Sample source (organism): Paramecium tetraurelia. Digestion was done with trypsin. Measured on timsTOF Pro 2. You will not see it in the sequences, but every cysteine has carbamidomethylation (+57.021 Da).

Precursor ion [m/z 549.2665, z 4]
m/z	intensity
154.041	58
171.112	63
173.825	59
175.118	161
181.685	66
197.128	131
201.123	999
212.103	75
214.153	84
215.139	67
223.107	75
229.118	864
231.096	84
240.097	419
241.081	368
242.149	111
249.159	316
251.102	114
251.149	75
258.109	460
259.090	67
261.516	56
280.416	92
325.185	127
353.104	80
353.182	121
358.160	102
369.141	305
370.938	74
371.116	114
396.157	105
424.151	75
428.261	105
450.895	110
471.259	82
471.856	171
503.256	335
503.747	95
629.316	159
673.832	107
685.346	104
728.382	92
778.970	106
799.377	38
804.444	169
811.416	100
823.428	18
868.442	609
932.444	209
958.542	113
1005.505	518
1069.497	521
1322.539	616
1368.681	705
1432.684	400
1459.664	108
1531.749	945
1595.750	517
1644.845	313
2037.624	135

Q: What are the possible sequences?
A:
  VEEQIYSYIHGM[Oxidation]VHM[Oxidation]GIR [very strong, 99%]

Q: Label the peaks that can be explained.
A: 175.118 y1, 201.123 a2, 229.118 b2, 358.160 b3, 428.261 y4-CH4SO, 629.316 y5, 728.382 y6, 868.442 y8-CH4SO, 932.444 y8, 1005.505 y9-CH4SO, 1069.497 y9, 1368.681 y12-CH4SO, 1432.684 y12, 1531.749 y13-CH4SO, 1595.750 y13

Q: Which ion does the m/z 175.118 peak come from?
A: Peak at m/z 175.118, assigned y1: the last residue (R), charge 1+.

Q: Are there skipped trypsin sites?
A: None were missed.

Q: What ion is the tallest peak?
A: Identity of m/z 201.123: a2 - the first 2 residues (VE), charge 1+, minus CO.

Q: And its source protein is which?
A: PiggyBac transposable element-derived protein domain-containing protein (GSPATT00016627001, A0DFJ7), residues 249 to 266.